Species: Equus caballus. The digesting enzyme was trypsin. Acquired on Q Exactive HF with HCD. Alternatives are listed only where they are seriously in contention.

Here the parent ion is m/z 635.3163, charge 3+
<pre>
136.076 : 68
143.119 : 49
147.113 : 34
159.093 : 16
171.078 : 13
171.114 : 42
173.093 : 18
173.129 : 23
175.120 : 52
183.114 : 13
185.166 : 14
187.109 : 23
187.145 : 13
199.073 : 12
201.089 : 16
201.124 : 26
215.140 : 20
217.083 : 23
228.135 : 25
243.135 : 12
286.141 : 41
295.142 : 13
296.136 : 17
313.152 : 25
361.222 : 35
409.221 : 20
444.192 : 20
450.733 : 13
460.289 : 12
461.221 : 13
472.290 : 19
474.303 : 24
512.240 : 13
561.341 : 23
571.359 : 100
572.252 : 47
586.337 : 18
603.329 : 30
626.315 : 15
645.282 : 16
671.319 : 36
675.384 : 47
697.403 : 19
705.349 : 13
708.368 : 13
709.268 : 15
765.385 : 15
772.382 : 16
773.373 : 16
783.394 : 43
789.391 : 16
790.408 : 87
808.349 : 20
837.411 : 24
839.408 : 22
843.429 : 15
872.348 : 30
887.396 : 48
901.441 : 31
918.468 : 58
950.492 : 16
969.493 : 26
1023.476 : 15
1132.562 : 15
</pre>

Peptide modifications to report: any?
The answer is no.

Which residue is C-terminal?
Arginine [R].

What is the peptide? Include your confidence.
PSQMQVTDVQDNSISVR
Certainty: 99%

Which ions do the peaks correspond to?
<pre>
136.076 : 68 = unassigned
143.119 : 49 = unassigned
147.113 : 34 = unassigned
159.093 : 16 = unassigned
171.078 : 13 = unassigned
171.114 : 42 = unassigned
173.093 : 18 = unassigned
173.129 : 23 = unassigned
175.120 : 52 = y1
183.114 : 13 = unassigned
185.166 : 14 = unassigned
187.109 : 23 = unassigned
187.145 : 13 = unassigned
199.073 : 12 = unassigned
201.089 : 16 = unassigned
201.124 : 26 = unassigned
215.140 : 20 = unassigned
217.083 : 23 = unassigned
228.135 : 25 = unassigned
243.135 : 12 = unassigned
286.141 : 41 = unassigned
295.142 : 13 = b3-H2O
296.136 : 17 = unassigned
313.152 : 25 = b3
361.222 : 35 = y3
409.221 : 20 = unassigned
444.192 : 20 = b4
450.733 : 13 = y8-H2O++
460.289 : 12 = unassigned
461.221 : 13 = unassigned
472.290 : 19 = unassigned
474.303 : 24 = y4
512.240 : 13 = unassigned
561.341 : 23 = y5
571.359 : 100 = unassigned
572.252 : 47 = b5
586.337 : 18 = unassigned
603.329 : 30 = unassigned
626.315 : 15 = unassigned
645.282 : 16 = unassigned
671.319 : 36 = b6
675.384 : 47 = y6
697.403 : 19 = unassigned
705.349 : 13 = unassigned
708.368 : 13 = unassigned
709.268 : 15 = unassigned
765.385 : 15 = unassigned
772.382 : 16 = unassigned
773.373 : 16 = y7-NH3
783.394 : 43 = unassigned
789.391 : 16 = unassigned
790.408 : 87 = y7
808.349 : 20 = unassigned
837.411 : 24 = unassigned
839.408 : 22 = unassigned
843.429 : 15 = unassigned
872.348 : 30 = unassigned
887.396 : 48 = b8
901.441 : 31 = y8-NH3
918.468 : 58 = y8
950.492 : 16 = unassigned
969.493 : 26 = unassigned
1023.476 : 15 = unassigned
1132.562 : 15 = y10
</pre>